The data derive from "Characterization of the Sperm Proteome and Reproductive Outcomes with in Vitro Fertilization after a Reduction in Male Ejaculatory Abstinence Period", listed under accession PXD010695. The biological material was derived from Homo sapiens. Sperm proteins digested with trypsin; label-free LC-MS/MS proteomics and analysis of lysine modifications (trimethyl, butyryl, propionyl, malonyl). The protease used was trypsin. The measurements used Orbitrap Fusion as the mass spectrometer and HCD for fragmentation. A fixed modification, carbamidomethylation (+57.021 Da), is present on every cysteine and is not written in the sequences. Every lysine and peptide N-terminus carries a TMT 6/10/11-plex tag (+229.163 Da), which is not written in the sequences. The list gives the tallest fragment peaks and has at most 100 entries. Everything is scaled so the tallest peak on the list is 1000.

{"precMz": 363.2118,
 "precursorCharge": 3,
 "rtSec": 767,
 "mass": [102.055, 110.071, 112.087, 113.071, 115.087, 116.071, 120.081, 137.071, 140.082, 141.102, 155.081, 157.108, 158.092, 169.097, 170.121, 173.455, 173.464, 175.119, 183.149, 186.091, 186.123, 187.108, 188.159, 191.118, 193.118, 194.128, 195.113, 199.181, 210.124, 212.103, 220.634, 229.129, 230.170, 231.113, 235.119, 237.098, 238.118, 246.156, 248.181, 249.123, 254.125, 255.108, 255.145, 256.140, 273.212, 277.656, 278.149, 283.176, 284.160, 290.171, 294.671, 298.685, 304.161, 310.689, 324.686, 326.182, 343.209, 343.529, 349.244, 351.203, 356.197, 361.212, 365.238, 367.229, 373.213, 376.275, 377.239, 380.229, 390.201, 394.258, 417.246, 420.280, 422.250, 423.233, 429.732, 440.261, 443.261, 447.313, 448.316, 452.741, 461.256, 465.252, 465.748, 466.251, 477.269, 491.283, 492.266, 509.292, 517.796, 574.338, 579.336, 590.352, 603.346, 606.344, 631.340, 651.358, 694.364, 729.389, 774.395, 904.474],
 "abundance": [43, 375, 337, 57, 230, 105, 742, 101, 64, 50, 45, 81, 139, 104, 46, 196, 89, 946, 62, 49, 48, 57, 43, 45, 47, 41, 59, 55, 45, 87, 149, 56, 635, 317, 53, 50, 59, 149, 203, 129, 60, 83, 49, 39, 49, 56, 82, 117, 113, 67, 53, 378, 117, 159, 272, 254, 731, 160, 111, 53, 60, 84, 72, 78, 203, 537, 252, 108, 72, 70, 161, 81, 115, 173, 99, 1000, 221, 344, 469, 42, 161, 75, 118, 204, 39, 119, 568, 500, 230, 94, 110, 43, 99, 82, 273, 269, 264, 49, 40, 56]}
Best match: FDRPPAR
How sure: 99%
Mods: only the fixed ones
Mass error: -0.1 ppm
Backbone bonds with an ion: 6 of 6
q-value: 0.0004
From protein: Serine/arginine-rich splicing factor 7 (SRSF7, Q16629)
Location: 91-97
Residues the ladder does not order: none
Ions assigned:
- Imm-R-NH3, 112.087
- Imm-F, 120.081
- int(PA-CO), 141.102
- y1-H2O, 157.108
- y1-NH3, 158.092
- int(PA), 169.097
- y1, 175.119
- int(PP), 195.113
- y4^2+, 220.634
- y2-NH3, 229.129
- intact tag, 230.170
- y2, 246.156
- y5-NH3^2+, 290.171
- y5^2+, 298.685
- b3^2+, 324.686
- y3-NH3, 326.182
- y3, 343.209
- a1, 349.244
- y6^2+, 356.197
- b4^2+, 373.213
- b1, 377.239
- y4-H2O, 422.250
- y4-NH3, 423.233
- y4, 440.261
- b2, 492.266
- y5-NH3, 579.336
- b3-NH3, 631.340
- y6-NH3, 694.364